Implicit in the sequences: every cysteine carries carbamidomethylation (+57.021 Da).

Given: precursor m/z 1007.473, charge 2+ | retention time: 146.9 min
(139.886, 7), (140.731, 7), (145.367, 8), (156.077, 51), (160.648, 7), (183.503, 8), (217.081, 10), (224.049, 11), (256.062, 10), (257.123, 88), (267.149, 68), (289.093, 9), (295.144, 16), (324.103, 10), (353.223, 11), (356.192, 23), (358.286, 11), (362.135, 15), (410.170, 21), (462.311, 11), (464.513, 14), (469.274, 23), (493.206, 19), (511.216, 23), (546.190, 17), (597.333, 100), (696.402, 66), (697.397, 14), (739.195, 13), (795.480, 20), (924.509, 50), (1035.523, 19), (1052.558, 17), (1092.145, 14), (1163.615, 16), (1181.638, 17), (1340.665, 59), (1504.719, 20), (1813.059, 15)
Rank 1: FFDTYCQQEVVGALVTH
ID confidence: almost certain
Modifications: only the fixed ones
Formula: C91H132N22O28S
Share of listed intensity explained: 74%
Bond coverage: 13 of 16
From protein: Fanconi anemia group D2 protein (FANCD2, Q9BXW9)
Location: 464-480
Measured neutral mass: 2012.931 Da
Residues whose order the peaks leave open: C6-Q7, G12-A13
Assigned peaks: y6 at 597.333 | y2 at 257.123 | a2 at 267.149 | y7 at 696.402 | y12 at 1340.665 | y1 at 156.077 | y9 at 924.509 | y3 at 356.192 | b4 at 511.216 | y4 at 469.274 | b3 at 410.170 | y8 at 795.480 | b4-H2O at 493.206 | y10 at 1052.558 | b2 at 295.144 | y11-NH3 at 1163.615 | DT internal at 217.081 | YC internal at 324.103 | CQ internal at 289.093

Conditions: The sample analysed here came from Homo sapiens. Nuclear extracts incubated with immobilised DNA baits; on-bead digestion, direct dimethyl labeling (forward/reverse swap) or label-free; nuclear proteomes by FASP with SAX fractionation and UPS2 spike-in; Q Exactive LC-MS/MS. The sample: strain: K562; treatment: none (nuclear proteome); extract: nuclear extract, FASP digest; method: label-free, SAX fractionation; fraction: SAX pH 4. Precursors were fragmented using HCD.